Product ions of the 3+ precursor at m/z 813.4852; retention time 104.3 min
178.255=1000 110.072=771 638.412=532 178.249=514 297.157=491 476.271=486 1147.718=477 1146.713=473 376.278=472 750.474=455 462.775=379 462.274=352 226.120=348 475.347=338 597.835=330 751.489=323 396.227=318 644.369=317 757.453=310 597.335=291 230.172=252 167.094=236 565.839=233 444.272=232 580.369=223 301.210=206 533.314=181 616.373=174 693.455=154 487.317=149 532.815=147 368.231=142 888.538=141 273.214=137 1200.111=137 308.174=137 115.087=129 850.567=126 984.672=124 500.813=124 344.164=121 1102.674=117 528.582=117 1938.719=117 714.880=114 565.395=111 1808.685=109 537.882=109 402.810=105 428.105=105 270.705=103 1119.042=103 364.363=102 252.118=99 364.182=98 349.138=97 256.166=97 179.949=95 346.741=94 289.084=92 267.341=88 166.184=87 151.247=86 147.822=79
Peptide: [TMT6plex]-APM[Oxidation]VIGHLEVPQAVIYVK[TMT6plex], probability 99%
Mods: a TMT 6/10/11-plex tag on the N-terminus, oxidation on M3 and a TMT 6/10/11-plex tag on K18
Calculated monoisotopic mass: 2437.4173 Da
Error: +6.8 ppm
Backbone bonds with an ion: 11 of 17
From protein: CheC, inhibitor of MCP methylation (Dhaf_4130, B8FTP7)
Taxon: Desulfitobacterium hafniense
Measured neutral mass: 2437.434 Da
Order not fixed by the main ion series: P2-V4, G6-H7, P11-A13, V14-I15
Peak identities: imm. H at 110.07, cleaved tag at 230.17, a1 at 273.21, int. PQA at 297.16, b1 at 301.21, int. IGH at 308.17, int. PM[Oxidation]V at 344.16, y1 at 376.28, int. VPQA at 396.23, y2 at 475.35, b7²⁺ at 476.27, b8²⁺ at 532.82, b8²⁺ 13C at 533.31, b4-CH4SO at 580.37, b9²⁺ at 597.34, b9²⁺ 13C at 597.84, a4 at 616.37, y3 at 638.41, b4 at 644.37, b5-CH4SO at 693.46, b6-CH4SO at 750.47, b5 at 757.45, y5 at 850.57, y8 at 1146.71, y8 13C at 1147.72

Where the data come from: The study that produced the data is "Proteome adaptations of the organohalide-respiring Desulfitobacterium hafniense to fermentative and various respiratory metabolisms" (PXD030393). The sample was sourced from Desulfitobacterium hafniense DCB-2. Recorded for this sample: strain: DCB-2; material: cells; extract: OFF-Gel peptide fraction; fraction: 09. Protein digestion was performed with trypsin. Recorded with HCD fragmentation (instrument: Orbitrap Fusion Lumos).